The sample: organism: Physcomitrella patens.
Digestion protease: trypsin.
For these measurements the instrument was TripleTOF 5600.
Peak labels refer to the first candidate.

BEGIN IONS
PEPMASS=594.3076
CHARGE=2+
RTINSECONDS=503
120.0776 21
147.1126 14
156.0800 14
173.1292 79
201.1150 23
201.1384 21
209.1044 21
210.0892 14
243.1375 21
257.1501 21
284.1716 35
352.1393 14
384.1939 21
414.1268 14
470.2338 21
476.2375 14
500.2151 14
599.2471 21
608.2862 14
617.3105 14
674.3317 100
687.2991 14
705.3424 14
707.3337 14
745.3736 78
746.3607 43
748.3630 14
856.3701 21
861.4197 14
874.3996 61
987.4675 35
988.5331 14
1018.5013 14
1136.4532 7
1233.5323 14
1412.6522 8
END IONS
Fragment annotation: 147.1126 (y1); 284.1716 (y2); 470.2338 (y4); 617.3105 (y5); 674.3317 (y6); 745.3736 (y7); 874.3996 (y8); 173.1292 (a2); 209.1044 (int AH)
Proposed sequence: SLLEAGFDAHK
Certainty: very strong
Precursor mass error: +2.0 ppm
Bond coverage: 7 of 10
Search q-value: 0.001